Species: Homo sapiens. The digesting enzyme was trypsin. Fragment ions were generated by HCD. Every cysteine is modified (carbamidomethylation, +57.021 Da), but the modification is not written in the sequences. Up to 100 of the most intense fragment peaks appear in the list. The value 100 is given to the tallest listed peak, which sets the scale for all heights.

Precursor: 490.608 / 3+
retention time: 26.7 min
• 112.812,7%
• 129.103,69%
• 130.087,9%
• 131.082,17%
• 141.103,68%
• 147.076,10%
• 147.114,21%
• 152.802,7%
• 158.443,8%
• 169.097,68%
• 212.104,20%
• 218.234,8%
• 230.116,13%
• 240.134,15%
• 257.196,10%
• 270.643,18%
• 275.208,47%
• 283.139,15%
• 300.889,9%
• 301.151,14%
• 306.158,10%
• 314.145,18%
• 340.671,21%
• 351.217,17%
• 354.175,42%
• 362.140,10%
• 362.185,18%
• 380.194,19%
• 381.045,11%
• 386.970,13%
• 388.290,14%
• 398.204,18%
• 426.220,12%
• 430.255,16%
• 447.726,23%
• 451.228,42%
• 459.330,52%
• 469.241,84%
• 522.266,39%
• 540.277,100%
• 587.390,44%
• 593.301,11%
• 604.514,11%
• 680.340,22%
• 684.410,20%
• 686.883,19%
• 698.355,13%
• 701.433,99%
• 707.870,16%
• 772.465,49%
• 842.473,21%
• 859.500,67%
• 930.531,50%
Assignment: PAAGTAAASANGAAIKK (confidence 99%)
Modified residues: none
Theoretical neutral mass: 1468.7998 Da
Order not shown by the fragments: G4-T5, G12-A13
Explained peaks:
  129.103 y1-H2O
  130.087 y1-NH3
  141.103 a2
  147.114 y1
  169.097 b2
  212.104 internal-AGT-H2O
  230.116 internal-AGT
  240.134 b3
  257.196 y2-H2O
  275.208 y2
  301.151 internal-AAGT
  314.145 internal-ANGA
  351.217 y7^2+
  380.194 b5-H2O
  388.290 y3
  398.204 b5
  430.255 y9^2+
  451.228 b6-H2O
  459.330 y4
  469.241 b6
  522.266 b7-H2O
  540.277 b7
  587.390 y6
  593.301 b8-H2O
  680.340 b9-H2O
  684.410 y7-NH3
  686.883 y16^2+
  698.355 b9
  701.433 y7
  772.465 y8
  842.473 y9-NH3
  859.500 y9
  930.531 y10